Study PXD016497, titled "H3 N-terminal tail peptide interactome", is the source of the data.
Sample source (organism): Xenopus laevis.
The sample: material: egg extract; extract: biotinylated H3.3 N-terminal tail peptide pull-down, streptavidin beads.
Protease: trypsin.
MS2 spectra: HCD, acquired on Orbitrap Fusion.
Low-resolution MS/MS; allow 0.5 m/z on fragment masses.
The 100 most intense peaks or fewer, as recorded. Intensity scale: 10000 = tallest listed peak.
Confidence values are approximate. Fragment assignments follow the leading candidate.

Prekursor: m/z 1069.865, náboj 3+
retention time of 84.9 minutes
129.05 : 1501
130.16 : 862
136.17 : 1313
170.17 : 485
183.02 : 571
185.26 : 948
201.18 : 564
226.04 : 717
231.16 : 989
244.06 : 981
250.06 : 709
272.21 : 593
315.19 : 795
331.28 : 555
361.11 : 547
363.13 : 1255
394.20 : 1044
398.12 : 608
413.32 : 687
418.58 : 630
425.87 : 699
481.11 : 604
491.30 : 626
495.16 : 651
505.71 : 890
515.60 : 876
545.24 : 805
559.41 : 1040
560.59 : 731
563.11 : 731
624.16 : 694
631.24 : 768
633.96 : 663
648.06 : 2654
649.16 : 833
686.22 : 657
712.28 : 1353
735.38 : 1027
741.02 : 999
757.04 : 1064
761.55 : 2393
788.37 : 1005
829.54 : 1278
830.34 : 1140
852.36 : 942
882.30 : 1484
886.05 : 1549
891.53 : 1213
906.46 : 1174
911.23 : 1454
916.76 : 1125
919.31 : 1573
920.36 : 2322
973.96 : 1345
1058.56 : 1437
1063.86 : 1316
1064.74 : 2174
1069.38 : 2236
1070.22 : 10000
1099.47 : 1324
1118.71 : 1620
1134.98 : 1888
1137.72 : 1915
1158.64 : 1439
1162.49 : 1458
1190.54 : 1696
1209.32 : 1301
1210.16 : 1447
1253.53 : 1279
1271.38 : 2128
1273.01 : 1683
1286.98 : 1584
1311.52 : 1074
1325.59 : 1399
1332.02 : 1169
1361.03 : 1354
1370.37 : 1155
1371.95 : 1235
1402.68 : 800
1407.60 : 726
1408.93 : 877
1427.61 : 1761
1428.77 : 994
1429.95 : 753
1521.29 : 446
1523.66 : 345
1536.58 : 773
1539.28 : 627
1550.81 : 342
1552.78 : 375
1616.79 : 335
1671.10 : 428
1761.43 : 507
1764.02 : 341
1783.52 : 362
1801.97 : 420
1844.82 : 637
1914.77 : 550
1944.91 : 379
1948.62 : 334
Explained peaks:
250.06,y2
363.13,y3
491.30,y4
829.54,y7
686.22,y13^2+
1427.61,y14
1325.59,y25^2+
331.28,b3
559.41,b5
648.06,b11^2+
1407.60,b12
761.55,b13^2+
919.31,b17^2+
1190.54,b23^2+
129.05,y1-18
1063.86,p-18^3+
1428.77,y14 M+1
Hits:
- MAQDLKEVIEHLNTSAGPGDASNPLQQICK	0.90
PTMs: none
Formula: C135H223N39O47S2
Matched intensity: 20%
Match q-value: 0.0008
Neutral mass: 3206.573 Da
Order not shown by the fragments: M1-Q3, D4-L5, K6-H11, T14-A16, P18-N23, P24-Q26, C29-K30